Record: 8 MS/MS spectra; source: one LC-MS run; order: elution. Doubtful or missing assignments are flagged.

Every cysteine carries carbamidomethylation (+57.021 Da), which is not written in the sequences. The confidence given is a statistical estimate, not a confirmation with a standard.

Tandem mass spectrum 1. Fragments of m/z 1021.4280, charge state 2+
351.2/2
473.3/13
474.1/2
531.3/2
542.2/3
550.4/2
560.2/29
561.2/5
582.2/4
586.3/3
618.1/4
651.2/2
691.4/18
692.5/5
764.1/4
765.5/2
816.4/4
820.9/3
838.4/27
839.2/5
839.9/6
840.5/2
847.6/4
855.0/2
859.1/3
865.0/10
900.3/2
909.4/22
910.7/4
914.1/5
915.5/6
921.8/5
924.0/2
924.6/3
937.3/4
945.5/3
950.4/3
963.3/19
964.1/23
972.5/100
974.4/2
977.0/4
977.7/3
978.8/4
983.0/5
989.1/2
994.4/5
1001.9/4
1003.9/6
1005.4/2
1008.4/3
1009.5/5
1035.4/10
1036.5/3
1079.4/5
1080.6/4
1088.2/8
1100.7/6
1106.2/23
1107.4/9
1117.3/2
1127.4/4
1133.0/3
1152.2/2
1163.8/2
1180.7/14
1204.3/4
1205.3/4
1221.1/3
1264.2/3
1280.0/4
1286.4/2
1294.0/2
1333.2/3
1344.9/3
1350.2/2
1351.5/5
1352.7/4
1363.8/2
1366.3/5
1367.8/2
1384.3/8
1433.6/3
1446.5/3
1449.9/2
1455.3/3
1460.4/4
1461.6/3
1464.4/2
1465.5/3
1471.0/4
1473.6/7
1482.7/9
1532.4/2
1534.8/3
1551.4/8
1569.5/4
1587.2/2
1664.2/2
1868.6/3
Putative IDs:
#1 SQS[Phospho]QAS[Phospho]LTGLAFMSPSNR	0.85
#2 S[Phospho]QSQAS[Phospho]LTGLAFMSPSNR	0.10
The doubt is over which residue is modified.
Theoretical neutral mass: 2040.8377 Da
Observed mass: 2040.841 Da
Explained peaks for the leading candidate: 473.3: y4, 542.2: y5-18, 560.2: y5, 561.2: y5 iso1, 582.2: b5, 651.2: b6-98, 691.4: y6, 692.5: y6 iso1, 764.1: b7-98, 838.4: y7, 839.2: y7 iso1, 865.0: y16-98^2+, 909.4: y8, 963.3: b8, 972.5: prec-98^2+, 1035.4: b10-98, 1036.5: b10-98 iso1, 1079.4: y10, 1080.6: y10 iso1, 1106.2: b11-98, 1107.4: b11-98 iso1, 1180.7: y11, 1204.3: b11, 1205.3: b11 iso1, 1351.5: b12, 1433.6: y14-98, 1464.4: b13-18, 1465.5: b13-17, 1482.7: b13, 1569.5: b14

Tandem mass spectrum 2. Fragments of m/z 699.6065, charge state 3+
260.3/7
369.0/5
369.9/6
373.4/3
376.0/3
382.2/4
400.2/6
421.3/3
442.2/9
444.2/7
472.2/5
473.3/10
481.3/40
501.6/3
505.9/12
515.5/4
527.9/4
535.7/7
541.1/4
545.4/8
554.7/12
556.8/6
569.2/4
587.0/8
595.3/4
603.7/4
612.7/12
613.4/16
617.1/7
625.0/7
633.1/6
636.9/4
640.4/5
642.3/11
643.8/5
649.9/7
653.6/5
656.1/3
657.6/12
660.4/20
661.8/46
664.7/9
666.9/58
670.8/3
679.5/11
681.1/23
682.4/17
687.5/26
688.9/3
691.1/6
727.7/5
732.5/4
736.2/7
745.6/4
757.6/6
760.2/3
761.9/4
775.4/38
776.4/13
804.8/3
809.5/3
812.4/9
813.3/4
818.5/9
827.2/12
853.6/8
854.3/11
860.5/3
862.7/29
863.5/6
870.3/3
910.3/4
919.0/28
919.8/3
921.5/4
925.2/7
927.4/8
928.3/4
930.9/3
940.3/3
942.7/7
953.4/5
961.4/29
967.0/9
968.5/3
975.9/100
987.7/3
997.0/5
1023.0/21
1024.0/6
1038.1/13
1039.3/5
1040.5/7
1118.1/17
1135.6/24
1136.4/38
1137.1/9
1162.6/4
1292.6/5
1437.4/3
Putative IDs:
#1 GTGQS[Phospho]DDS[Phospho]DIWDDTALIK	0.55
#2 GT[Phospho]GQSDDS[Phospho]DIWDDTALIK	0.30
#3 GT[Phospho]GQS[Phospho]DDSDIWDDTALIK	0.10
The doubt is over which residue is modified.
Observed mass: 2095.798 Da
Explained peaks for the leading candidate: 260.3: y2, 373.4: y3, 481.3: y8^2+, 545.4: y5, 595.3: y10^2+, 612.7: b11-98^2+, 660.4: y6, 661.8: b11^2+, 666.9: prec-98^3+, 687.5: y12-98^2+, 775.4: y7, 776.4: y7 iso1, 818.5: b14-18^2+, 827.2: b14^2+, 862.7: b15^2+, 870.3: b16-98^2+, 925.2: b9-98, 967.0: b17-18^2+, 975.9: b17^2+, 1136.4: b10, 1437.4: b12

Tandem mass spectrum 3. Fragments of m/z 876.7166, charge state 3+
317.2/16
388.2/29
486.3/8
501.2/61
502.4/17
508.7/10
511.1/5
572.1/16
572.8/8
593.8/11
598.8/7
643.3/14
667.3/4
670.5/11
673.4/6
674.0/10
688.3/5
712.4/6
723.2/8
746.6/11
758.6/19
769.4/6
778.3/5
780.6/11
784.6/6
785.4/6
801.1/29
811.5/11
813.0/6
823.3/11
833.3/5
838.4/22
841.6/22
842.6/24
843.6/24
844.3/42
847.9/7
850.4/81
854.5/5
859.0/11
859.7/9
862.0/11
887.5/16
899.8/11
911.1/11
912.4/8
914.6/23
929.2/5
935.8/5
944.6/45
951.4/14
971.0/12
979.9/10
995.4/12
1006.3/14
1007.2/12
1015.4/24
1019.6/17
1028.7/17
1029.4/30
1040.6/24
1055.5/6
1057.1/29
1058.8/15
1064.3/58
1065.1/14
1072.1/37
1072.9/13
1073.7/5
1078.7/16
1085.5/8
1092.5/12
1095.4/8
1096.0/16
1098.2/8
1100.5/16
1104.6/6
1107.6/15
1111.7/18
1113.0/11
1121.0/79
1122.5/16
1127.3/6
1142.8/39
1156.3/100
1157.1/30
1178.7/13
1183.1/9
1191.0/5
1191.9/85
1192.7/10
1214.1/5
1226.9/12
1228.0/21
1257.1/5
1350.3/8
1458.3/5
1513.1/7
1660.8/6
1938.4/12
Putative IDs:
#1 LSAITMALQYGS[Phospho]ES[Phospho]EEDAALAAAR	0.90
Theoretical neutral mass: 2627.1227 Da
Observed mass: 2627.128 Da
Explained peaks: 317.2: y3, 388.2: y4, 486.3: b5, 501.2: y5, 508.7: y10^2+, 572.1: y6, 643.3: y7, 688.3: b7, 723.2: b13^2+, 844.3: prec-98^3+, 850.4: y15^2+, 887.5: y9, 912.4: b9-17, 914.6: y16^2+, 935.8: b16^2+, 944.6: b17-98^2+, 971.0: y17^2+, 979.9: b18-98^2+, 1006.3: y18^2+, 1015.4: b19-98^2+, 1029.4: b18^2+, 1055.5: b19-18^2+, 1064.3: b19^2+, 1072.1: y19^2+ or b20-98^2+, 1085.5: y11-98, 1092.5: b10, 1107.6: b21-98^2+, 1121.0: b20^2+, 1122.5: y20^2+, 1142.8: b22-98^2+, 1156.3: b21^2+, 1178.7: b23-98^2+, 1183.1: b22-18^2+, 1191.9: b22^2+, 1228.0: b23^2+

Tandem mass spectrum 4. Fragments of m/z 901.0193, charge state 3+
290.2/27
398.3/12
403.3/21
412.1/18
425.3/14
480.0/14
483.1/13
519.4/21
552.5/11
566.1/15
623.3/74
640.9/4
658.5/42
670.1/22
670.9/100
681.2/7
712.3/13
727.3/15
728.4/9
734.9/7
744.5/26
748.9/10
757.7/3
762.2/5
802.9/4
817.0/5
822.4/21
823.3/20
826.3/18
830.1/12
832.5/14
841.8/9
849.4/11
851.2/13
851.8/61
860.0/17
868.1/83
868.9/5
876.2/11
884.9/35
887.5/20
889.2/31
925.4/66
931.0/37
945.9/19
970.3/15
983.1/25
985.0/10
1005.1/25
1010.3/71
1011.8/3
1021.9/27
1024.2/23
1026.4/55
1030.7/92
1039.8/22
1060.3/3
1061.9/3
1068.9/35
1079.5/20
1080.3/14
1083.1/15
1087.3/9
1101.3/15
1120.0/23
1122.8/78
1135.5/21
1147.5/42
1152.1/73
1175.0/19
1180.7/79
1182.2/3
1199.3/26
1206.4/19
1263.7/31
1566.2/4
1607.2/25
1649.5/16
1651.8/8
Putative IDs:
#1 GLAVAGGGES[Phospho]SDS[Phospho]EDDGWDIGYLDR	0.45
#2 GLAVAGGGES[Phospho]S[Phospho]DSEDDGWDIGYLDR	0.30
#3 GLAVAGGGESS[Phospho]DS[Phospho]EDDGWDIGYLDR	0.20
The doubt is over which residue is modified.
Observed mass: 2700.036 Da
Explained peaks for the leading candidate: 290.2: y2, 403.3: y3, 412.1: b5, 519.4: y8^2+, 566.1: y4, 623.3: y5, 712.3: b9, 727.3: y12^2+, 762.2: y13-98^2+, 1039.8: b20^2+ or y18-98^2+, 1079.5: y18-18^2+, 1101.3: b22-98^2+, 1180.7: y21^2+, 1206.4: b23^2+

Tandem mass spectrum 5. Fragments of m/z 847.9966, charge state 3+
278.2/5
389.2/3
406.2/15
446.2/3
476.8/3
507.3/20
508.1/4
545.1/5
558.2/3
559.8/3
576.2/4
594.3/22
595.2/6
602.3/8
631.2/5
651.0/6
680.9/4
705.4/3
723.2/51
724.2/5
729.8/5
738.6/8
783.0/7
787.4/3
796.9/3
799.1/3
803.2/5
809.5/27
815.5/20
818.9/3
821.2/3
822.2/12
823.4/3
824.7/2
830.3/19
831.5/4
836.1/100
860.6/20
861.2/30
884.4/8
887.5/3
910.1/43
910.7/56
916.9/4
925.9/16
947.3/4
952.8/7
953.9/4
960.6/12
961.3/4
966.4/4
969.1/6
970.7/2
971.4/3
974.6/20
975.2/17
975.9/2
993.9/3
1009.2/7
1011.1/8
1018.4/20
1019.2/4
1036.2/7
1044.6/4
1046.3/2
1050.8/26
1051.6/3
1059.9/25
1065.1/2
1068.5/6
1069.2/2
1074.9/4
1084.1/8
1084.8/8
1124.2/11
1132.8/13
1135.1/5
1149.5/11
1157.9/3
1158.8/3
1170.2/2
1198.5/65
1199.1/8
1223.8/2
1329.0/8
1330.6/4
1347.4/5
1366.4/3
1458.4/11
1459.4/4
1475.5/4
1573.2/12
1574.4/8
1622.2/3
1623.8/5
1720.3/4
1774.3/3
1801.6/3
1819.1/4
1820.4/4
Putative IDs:
#1 VQLNFS[Phospho]DS[Phospho]DYEDFVESTQMK	0.80
#2 VQLNFS[Phospho]DSDY[Phospho]EDFVESTQMK	0.15
The doubt is over which residue is modified.
Observed mass: 2540.968 Da
Explained peaks for the leading candidate: 278.2: y2, 406.2: y3, 507.3: y4, 508.1: y4 iso1, 576.2: y5-18, 594.3: y5, 595.2: y5 iso1, 602.3: b5, 723.2: y6, 724.2: y6 iso1, 729.8: b11^2+, 787.4: b12^2+, 815.5: prec-98^3+, 822.2: y7, 830.3: y13^2+, 860.6: b13^2+, 884.4: b7, 887.5: y14^2+, 910.7: b14^2+, 925.9: b15-98^2+, 970.7: y15^2+, 974.6: b15^2+, 1018.4: b16^2+, 1044.6: y16^2+, 1059.9: b17-18^2+, 1084.1: b18-98^2+, 1132.8: b18^2+, 1149.5: b19-98^2+ or y18-17^2+, 1157.9: y18^2+, 1198.5: b19^2+, 1458.4: b11, 1459.4: b11 iso1, 1475.5: b12-98

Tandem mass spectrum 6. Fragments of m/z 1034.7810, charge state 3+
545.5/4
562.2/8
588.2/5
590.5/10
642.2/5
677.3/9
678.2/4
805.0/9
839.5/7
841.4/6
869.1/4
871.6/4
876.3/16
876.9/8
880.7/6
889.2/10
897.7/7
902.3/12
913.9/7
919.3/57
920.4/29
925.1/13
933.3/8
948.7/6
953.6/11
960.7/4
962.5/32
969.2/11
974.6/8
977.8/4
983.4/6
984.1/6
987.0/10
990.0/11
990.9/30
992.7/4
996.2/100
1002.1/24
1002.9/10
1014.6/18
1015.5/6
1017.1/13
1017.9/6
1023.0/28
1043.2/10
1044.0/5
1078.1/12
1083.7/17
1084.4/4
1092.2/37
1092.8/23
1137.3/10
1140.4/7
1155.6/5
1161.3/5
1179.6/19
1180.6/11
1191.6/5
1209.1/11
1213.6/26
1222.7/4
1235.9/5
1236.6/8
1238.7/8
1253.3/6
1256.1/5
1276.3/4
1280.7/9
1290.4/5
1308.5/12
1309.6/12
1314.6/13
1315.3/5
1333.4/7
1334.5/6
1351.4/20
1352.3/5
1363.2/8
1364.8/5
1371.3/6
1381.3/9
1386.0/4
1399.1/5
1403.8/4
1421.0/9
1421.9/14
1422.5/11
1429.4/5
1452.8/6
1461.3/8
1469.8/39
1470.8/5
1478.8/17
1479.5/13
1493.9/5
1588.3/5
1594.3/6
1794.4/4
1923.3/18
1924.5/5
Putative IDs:
#1 TGSS[Phospho]ICGS[Phospho]LNTLQDSLEFINQDSNTLK	0.45
#2 TGS[Phospho]SICGS[Phospho]LNTLQDSLEFINQDSNTLK	0.40
#3 T[Phospho]GSSICGS[Phospho]LNTLQDSLEFINQDSNTLK	0.05
The doubt is over which residue is modified.
Observed mass: 3101.321 Da
Explained peaks for the leading candidate: 562.2: y5, 588.2: b6-98, 590.5: y10^2+, 677.3: y6, 678.2: y6 iso1, 841.4: b15^2+, 876.3: y15^2+, 897.7: b16^2+, 902.3: y8-17, 919.3: y8, 920.4: y8 iso1, 925.1: b9-98, 962.5: b17^2+, 974.6: y17-18^2+, 983.4: y17^2+, 987.0: b18-98^2+, 1002.1: prec-98^3+, 1043.2: b19-98^2+, 1092.2: b19^2+, 1137.3: b10, 1179.6: y10, 1209.1: y21^2+, 1213.6: b21^2+, 1253.3: b12-98, 1308.5: y11, 1309.6: y11 iso1, 1314.6: b23^2+, 1333.4: b12-18, 1334.5: b12-18 iso1, 1351.4: b12, 1352.3: b12 iso1, 1422.5: b25^2+, 1469.8: b26-18^2+, 1478.8: b26^2+, 1479.5: b13

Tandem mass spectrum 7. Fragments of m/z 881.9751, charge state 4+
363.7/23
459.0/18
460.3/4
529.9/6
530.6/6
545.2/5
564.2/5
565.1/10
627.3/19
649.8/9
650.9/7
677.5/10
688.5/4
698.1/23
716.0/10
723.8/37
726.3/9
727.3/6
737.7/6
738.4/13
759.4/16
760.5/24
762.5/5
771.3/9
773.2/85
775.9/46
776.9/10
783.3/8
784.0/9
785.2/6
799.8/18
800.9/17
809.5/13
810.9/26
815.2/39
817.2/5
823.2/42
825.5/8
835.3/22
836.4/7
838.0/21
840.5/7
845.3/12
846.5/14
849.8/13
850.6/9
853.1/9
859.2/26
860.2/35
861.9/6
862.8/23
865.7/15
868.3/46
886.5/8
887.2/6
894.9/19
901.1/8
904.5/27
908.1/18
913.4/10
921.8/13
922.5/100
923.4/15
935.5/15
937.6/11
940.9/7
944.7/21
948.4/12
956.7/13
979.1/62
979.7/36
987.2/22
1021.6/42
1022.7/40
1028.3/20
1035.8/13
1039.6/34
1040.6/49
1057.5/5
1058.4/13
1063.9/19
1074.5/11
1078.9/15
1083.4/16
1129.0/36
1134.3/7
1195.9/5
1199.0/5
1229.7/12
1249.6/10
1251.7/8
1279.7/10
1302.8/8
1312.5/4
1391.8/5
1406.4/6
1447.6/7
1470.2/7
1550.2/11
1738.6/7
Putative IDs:
#1 [Acetyl]-SEAEASVVATAAPAATVPATAAGVVAVVVPVPAGEPQK	0.90
Theoretical neutral mass: 3523.8774 Da
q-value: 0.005
Observed mass: 3523.871 Da
Explained peaks: 363.7: y7^2+, 459.0: b4, 726.3: y7, 815.2: b8, 825.5: y8, 860.2: b19-18^2+, 894.9: y19^2+, 904.5: y9-18, 922.5: y9, 923.4: y9 iso1, 979.1: y21^2+, 987.2: b10, 1021.6: y10, 1058.4: b11, 1078.9: y23^2+, 1199.0: y26^2+

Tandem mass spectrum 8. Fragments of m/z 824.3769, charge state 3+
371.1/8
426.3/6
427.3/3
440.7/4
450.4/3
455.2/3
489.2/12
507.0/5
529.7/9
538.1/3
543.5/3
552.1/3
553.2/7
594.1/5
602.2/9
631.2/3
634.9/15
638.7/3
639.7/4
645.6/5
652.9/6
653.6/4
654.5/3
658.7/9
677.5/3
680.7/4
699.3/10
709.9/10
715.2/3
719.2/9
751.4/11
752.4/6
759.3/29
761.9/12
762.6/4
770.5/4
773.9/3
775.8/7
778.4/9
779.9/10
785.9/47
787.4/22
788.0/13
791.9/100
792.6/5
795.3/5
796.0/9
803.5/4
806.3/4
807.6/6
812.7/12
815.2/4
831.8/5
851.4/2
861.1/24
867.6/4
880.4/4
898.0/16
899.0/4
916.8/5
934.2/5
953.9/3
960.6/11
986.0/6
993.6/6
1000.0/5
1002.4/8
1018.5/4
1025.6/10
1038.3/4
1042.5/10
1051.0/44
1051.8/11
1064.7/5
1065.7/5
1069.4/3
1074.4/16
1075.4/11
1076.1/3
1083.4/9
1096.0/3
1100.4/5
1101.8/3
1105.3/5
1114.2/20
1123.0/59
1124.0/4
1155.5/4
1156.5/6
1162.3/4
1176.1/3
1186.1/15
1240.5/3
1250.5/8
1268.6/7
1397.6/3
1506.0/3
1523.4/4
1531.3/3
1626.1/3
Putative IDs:
#1 LIGSPPWFGSLIQGS[Phospho]PNSS[Phospho]PNR	0.85
#2 LIGSPPWFGSLIQGS[Phospho]PNS[Phospho]SPNR	0.15
The doubt is over which residue is modified.
Theoretical neutral mass: 2470.1083 Da
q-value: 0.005
Observed mass: 2470.109 Da
Explained peaks for the leading candidate: 371.1: b4, 455.2: y4-98, 489.2: y9-98^2+, 602.2: y10^2+, 634.9: b12^2+, 658.7: y11^2+, 699.3: b13^2+, 709.9: y13-98^2+, 751.4: b7, 752.4: b7 iso1, 759.3: y13^2+, 761.9: b15-98^2+, 778.4: y14-18^2+, 787.4: y14^2+, 791.9: prec-98^3+, 851.4: y7, 861.1: y15^2+, 867.6: b17-98^2+, 880.4: b8-18, 1002.4: y17^2+, 1042.5: b10, 1051.0: y18^2+, 1105.3: y10-98, 1114.2: y20-18^2+, 1123.0: y20^2+, 1155.5: b11, 1268.6: b12

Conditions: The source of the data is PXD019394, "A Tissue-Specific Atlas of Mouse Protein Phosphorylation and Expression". Sample organism: Mus musculus. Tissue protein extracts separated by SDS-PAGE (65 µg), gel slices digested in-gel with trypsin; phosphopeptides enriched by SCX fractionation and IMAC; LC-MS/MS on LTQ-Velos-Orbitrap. The protease here was trypsin. Which fragmentation method? CID. MS2 resolution: low (0.5 m/z tolerance).